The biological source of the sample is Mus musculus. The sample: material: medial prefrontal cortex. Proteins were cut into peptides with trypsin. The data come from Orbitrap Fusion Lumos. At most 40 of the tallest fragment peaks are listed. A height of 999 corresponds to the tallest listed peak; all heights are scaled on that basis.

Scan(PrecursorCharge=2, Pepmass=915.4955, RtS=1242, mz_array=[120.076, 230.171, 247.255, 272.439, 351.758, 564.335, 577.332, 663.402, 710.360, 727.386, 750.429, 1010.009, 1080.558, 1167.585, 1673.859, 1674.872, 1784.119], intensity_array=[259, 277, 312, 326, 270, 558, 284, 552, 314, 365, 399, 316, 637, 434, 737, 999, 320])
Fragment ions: 727.39 = y6, 1080.56 = y9, 1167.59 = y10, 564.34 = b3, 663.40 = b4, 750.43 = b5, 710.36 = y6-NH3
Interpretation: (tmtpro)-SATVSPQQPQAQQR
Estimated probability: 90%
Alternatives: none
PTMs: a TMTpro tag on the N-terminus
Formula: C70[13C]7H129N23[15N]2O26
Error: +2.6 ppm
Share of listed intensity explained: 44%
Cleavages seen: 4 of 13
Source protein: Sorbin and SH3 domain-containing protein 1 (Sorbs1, Q62417)
Residues: 1205-1218
Organism: Mus musculus
Precursor neutral mass: 1828.976 Da
Order taken from the database: S1-T3, P6-Q8, P9-R14